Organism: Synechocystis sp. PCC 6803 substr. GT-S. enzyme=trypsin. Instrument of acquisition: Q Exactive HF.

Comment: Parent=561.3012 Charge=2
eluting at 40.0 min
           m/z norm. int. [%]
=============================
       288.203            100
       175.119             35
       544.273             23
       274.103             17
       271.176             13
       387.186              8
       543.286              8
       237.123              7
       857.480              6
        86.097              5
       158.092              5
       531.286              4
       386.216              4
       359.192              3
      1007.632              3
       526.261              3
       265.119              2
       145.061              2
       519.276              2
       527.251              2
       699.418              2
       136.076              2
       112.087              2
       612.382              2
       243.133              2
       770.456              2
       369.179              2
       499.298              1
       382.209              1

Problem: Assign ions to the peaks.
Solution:
- y1 +R, 175.119
- y3 +PN, 386.216
- y4 +I, 499.298
- y5 +L, 612.382
- y6 +S, 699.418
- y7 +A, 770.456
- y8 +S, 857.480
- b2 +TY, 265.119
- y1-NH3, 158.092
- a2, 237.123
- internal SASL, 359.192
- immonium L/I, 86.097
- immonium R-NH3, 112.087
- immonium Y, 136.076

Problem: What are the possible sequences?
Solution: TYSASLIPNR (near certain)